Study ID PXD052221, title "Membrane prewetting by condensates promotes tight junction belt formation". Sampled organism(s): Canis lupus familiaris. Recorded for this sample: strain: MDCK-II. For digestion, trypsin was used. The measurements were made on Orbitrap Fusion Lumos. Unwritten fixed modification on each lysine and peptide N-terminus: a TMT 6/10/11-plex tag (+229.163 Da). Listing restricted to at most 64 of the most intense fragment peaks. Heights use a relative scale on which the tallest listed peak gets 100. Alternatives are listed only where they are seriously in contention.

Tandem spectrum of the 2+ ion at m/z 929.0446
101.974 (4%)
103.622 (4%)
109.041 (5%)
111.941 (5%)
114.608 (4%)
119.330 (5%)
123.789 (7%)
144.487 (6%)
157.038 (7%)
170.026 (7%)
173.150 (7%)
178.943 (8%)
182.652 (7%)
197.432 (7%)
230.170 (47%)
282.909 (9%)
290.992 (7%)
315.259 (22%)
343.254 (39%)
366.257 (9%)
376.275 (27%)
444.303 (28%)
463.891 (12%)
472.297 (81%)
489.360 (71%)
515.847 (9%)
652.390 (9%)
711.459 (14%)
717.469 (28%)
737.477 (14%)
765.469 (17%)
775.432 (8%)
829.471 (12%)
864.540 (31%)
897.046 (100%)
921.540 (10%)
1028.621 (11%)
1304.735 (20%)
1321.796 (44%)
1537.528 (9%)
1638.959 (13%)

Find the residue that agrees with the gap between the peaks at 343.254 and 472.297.
Gap of 129.043 observed, consistent with residue mass 129.043 for glutamate (E).

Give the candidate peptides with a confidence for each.
1) LEPM[Oxidation]IVPDLDLK [confident, 99%]

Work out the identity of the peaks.
897.046 is precursor-CH4SO++ | 472.297 is b2 | 489.360 is y2 | 230.170 is whole tag | 1321.796 is y10-CH4SO | 343.254 is b1 | 864.540 is b6-CH4SO | 717.469 is y4 | 444.303 is a2 | 376.275 is y1 | 315.259 is a1 | 1304.735 is b10-CH4SO | 765.469 is b5-CH4SO | 829.471 is b5 | 1028.621 is y7 | 652.390 is b4-CH4SO

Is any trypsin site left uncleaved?
The peptide contains none.

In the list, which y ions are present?
y1, y2, y4 and y7.

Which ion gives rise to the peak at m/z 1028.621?
m/z 1028.621 corresponds to y7, i.e. the last 7 residues (VPDLDLK), charge 1+.

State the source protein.
SEC23-interacting protein (SEC23IP, A0A8I3PAS9), residues 836 to 847 (shared; other genes: 1).